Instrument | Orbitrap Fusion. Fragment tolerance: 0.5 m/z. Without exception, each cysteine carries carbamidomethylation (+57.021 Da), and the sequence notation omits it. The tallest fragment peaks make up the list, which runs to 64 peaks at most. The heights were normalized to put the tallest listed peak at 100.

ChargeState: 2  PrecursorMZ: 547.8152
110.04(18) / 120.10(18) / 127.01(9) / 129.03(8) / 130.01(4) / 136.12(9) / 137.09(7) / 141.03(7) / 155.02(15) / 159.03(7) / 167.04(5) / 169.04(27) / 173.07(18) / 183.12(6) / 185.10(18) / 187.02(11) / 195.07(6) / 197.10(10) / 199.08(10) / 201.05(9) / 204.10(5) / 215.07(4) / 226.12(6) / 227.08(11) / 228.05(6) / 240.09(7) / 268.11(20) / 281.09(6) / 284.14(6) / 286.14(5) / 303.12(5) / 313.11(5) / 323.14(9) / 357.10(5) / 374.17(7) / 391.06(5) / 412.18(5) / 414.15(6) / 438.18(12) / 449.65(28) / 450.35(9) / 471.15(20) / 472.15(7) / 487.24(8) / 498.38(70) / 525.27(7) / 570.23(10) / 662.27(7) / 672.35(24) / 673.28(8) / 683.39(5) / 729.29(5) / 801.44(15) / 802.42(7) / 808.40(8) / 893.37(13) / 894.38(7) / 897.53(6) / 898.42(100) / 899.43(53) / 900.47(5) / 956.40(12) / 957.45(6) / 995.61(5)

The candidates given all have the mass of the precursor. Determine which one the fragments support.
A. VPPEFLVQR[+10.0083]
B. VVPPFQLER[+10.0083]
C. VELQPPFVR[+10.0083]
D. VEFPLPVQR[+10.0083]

Select A (VPPEFLVQR[+10.0083]).

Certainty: 99%
Fragment assignments:
120.10,Imm-F
167.04,y1-H2O+
169.04,a2+
185.10,y1+
197.10,b2+
313.11,y2+
412.18,y3+
449.65,y7++
498.38,y8++
525.27,y4+
570.23,b5+
672.35,y5+
673.28,y5+ isotope
683.39,b6+
801.44,y6+
802.42,y6+ isotope
893.37,b8-NH3+
894.38,b8-NH3+ isotope
898.42,y7+
899.43,y7+ isotope
995.61,y8+